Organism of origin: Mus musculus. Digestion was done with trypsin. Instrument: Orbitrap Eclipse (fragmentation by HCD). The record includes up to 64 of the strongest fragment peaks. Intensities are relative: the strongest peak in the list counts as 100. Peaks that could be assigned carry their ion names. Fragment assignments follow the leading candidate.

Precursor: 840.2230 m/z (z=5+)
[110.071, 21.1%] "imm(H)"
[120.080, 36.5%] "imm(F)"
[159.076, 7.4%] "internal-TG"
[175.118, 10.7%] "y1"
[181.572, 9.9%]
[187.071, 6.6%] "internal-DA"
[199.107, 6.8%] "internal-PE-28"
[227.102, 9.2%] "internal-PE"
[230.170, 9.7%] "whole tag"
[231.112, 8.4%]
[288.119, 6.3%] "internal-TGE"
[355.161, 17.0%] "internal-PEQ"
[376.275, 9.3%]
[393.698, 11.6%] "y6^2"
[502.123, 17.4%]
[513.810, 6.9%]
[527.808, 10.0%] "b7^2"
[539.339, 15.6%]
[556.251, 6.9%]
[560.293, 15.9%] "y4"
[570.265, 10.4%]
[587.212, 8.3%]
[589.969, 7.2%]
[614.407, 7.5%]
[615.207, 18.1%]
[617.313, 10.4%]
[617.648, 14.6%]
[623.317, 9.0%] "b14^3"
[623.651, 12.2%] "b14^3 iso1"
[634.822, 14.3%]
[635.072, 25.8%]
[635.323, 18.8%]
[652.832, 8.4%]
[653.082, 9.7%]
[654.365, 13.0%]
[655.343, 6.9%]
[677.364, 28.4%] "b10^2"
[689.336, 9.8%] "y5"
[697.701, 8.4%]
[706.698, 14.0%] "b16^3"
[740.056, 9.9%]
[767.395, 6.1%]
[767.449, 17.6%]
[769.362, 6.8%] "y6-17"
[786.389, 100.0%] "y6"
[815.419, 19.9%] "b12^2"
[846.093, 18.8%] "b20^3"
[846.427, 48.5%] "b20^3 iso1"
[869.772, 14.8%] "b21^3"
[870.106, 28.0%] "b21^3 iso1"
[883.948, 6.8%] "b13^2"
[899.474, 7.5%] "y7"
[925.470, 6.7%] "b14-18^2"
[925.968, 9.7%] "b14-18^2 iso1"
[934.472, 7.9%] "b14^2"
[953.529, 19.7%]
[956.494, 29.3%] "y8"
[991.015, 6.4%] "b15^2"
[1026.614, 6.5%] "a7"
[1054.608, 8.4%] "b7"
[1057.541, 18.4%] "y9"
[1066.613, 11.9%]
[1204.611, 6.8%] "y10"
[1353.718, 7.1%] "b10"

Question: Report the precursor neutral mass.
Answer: Using (m/z − 1.00728) × 5, the mass is 4196.079 Da.

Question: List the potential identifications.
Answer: (tmt)-ERPEISLPSDFEHTIHVGFDAVTGEFTGIPEQWAR
Confidence: confident, 98%

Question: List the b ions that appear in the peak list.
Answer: b7, b10, b12, b13, b14, b15, b16, b20 and b21.